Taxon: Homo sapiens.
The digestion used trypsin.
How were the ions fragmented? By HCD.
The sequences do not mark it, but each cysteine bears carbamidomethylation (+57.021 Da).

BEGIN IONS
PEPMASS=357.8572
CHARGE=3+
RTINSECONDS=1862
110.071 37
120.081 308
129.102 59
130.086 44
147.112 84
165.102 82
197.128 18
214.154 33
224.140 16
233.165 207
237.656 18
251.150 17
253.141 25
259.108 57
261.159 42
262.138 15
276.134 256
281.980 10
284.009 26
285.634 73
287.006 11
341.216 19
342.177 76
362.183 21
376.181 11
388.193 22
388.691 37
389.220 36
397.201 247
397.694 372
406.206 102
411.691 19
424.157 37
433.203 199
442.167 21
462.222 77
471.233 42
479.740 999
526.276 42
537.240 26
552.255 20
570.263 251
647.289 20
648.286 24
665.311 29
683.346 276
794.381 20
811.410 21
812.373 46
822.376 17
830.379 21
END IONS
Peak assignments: 147.11 = y1, 262.14 = y2, 376.18 = y3, 433.20 = y4, 570.26 = y5, 285.63 = y5(2+), 683.35 = y6, 342.18 = y6(2+), 811.41 = y7, 406.21 = y7(2+), 479.74 = y8(2+), 261.16 = b2, 389.22 = b3, 129.10 = y1-H2O, 130.09 = y1-NH3, 552.26 = y5-H2O, 794.38 = y7-NH3, 397.69 = y7-NH3(2+), 397.20 = b7-NH3(2+), 233.17 = a2, 251.15 = internal IH, 276.13 = internal FQ, 424.16 = internal HGND, 526.28 = internal FQIH, 110.07 = Imm-H, 120.08 = Imm-F
Top candidate: LFQIHGNDK
Estimated probability: 0.99
Close rivals: none
Mods: none | Formula: C48H74N14O14 | Matched intensity: 84% | Cleavages seen: 8 of 8